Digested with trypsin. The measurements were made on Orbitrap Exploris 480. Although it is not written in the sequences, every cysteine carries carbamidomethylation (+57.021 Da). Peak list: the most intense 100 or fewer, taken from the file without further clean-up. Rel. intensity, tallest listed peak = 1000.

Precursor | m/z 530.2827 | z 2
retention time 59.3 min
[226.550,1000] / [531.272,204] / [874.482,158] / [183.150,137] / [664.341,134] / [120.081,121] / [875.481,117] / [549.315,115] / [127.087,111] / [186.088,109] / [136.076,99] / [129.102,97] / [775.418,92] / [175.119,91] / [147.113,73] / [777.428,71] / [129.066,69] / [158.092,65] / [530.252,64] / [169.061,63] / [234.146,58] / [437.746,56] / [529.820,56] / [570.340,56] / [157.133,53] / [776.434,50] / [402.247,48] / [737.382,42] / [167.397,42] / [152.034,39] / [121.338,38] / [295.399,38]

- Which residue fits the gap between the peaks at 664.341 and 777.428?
  That is a gap of 113.087, so it matches leucine or isoleucine (L/I) (residue mass 113.084).

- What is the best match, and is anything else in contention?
  1) GQPLDFGLGR (high)

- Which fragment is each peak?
  immonium F (120.081); a2 (158.092); b2-NH3 (169.061); y1 (175.119); b2 (186.088); y4 (402.247); y8(2+) (437.746); y5 (549.315); y6 (664.341); y7 (777.428); y8 (874.482); y8+i (875.481)

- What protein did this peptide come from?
  3'(2'),5'-bisphosphate nucleotidase (DAEQUDRAFT_730435, A0A165MZF8, Daedalea quercina), residues 316 to 325; number of other genes with the same peptide: 2.

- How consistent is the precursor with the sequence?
  Using the theoretical m/z of 530.2827, one obtains an error of 0.0 ppm.

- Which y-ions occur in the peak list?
  y1, y4, y5, y6, y7 and y8.